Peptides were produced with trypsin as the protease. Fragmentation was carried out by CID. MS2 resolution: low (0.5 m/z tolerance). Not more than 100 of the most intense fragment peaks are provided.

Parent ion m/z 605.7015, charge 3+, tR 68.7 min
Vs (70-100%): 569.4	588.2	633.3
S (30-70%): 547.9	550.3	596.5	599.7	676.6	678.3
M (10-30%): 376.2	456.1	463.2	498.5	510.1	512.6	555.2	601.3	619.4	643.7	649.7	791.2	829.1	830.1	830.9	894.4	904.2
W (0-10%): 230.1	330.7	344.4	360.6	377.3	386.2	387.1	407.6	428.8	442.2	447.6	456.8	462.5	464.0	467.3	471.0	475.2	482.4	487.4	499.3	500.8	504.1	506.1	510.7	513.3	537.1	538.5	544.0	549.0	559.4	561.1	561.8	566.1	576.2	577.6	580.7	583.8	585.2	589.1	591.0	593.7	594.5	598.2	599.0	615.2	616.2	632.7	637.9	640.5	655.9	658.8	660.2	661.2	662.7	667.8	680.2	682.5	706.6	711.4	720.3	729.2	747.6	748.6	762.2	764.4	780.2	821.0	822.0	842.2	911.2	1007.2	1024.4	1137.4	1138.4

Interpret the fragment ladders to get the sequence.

A precursor at m/z 605.7015 with charge 3+ means a neutral mass of 1814.083 Da.

The y series is read from the C-terminus and starts from water plus a proton (19.018):
y1 376.2: +357.2 = K(+229.16)
y2 463.2: +87.0 = S
y3 550.3: +87.1 = S
y4 678.3: +128.0 = Q
y5 791.2: +112.9 = L/I
y6 904.2: +113.0 = L/I
Going from the last y ion to the whole peptide (MH+): 910.9 = a stretch that the mass alone does not identify

b ions, from the N-terminus, starting at a proton (1.007):
b1 386.2: +385.2 = R with the terminal +229.16
b2 499.3: +113.1 = L/I
b3 596.5: +97.2 = P
b? 1024.4: +427.9 = a gap, perhaps A + K(+229.16)

b 596.5 plus y 904.2 differs from the neutral mass plus two protons by 315.4 = a gap, perhaps E + W

Together the steps give (tmt)-RLP{315.4}LLQSSK(tmt), with each open stretch written as its mass. Mass does not tell L from I, so L stands for either.

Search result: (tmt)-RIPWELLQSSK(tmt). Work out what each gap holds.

315.4 = WE (calculated 315.122)
Whole peptide: calculated 1814.082 Da, measured 1814.083.

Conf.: almost certain, 99%
Peak assignments:
b7++ 569.4
b8++ 633.3
precursor-H2O+++ 599.7
y3 550.3
y4 678.3
b3 596.5
b9++ 676.6
b6++ 512.6
b5++ 456.1
y1 376.2
y2 463.2
y5 791.2
y8-H2O++ 601.3
y6 904.2
y4-NH3 661.2
b6 1024.4
y1 isotope 377.3
b2 499.3
b1 386.2